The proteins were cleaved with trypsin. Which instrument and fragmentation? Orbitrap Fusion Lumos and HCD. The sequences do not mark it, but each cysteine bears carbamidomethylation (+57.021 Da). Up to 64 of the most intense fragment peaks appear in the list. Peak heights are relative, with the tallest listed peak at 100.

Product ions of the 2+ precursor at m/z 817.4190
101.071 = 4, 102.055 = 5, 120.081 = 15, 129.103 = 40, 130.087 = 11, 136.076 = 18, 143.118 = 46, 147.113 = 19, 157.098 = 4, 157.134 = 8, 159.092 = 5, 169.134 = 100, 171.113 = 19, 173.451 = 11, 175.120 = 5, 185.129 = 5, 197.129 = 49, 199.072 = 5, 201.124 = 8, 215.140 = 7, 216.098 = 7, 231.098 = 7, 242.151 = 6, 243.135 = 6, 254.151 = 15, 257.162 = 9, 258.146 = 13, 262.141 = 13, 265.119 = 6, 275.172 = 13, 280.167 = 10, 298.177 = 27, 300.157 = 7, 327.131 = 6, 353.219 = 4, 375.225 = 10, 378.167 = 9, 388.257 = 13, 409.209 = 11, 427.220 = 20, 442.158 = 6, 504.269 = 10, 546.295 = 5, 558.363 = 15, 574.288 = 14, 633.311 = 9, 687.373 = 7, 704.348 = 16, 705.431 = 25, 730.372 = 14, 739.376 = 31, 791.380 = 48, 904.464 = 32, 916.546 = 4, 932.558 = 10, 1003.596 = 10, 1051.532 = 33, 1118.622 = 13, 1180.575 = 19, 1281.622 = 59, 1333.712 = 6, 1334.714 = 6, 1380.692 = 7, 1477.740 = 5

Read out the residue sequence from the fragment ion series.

The precursor at m/z 817.4190 with charge 2+ has a neutral mass of 1632.823 Da.

y ions: C-terminus first, starting mass water plus a proton (19.018):
y1 147.113: +128.095 = K
y2 262.141: +115.028 = D
y3 375.225: +113.084 = L/I
y4 504.269: +129.044 = E
y5 633.311: +129.042 = E
y6 704.348: +71.037 = A
y7 791.380: +87.032 = S
y8 904.464: +113.084 = L/I
y9 1051.532: +147.068 = F
y10 1180.575: +129.043 = E
y11 1281.622: +101.047 = T
y12 1380.692: +99.070 = V
y13 1477.740: +97.048 = P
From the final y ion to the whole peptide (MH+): 156.09 = a gap (could be R, or G + V, in either order)

From a start of one proton (1.007), the b ions read from the N-terminal end:
b? 157.098: +156.091 = a gap (could be R, or G + V, in either order)
b? 254.151: +97.053 = P
b? 353.219: +99.068 = V
b? 730.372: +377.153 = a gap that this step does not resolve

Putting the steps together: [156.091]PVTEFLSAEELDK. This is not a full sequence. Read L as L or I.

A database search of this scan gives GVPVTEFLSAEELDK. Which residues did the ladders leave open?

The gap of 156.091 is GV, calculated 156.090.
Its calculated mass is 1632.825 Da, and the precursor gives 1632.823.

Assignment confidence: 0.99
Assigned peaks:
102.06	imm. E
120.08	imm. F
129.10	a2
130.09	y1-17
147.11	y1
157.10	b2
169.13	internal-VP-28
197.13	internal-VP
201.12	internal-VT
215.14	internal-EL-28
231.10	internal-TE
243.14	internal-EL
254.15	b3
262.14	y2
280.17	internal-PVT-18
298.18	internal-PVT
353.22	b4
375.23	y3
378.17	internal-TEF
427.22	internal-PVTE
504.27	y4
574.29	internal-PVTEF
633.31	y5
687.37	internal-PVTEFL
704.35	y6
730.37	b7
739.38	y13^2
791.38	y7
904.46	y8
1051.53	y9
1180.58	y10
1281.62	y11
1380.69	y12
1477.74	y13
Likely also present: GIESQDANIFGLIQK [z=2] - b2 171.11, y2 275.17, b3 300.16, y3 388.26, y5 558.36, y6 705.43, y8 932.56, y9 1003.60, y10 1118.62, y12 1333.71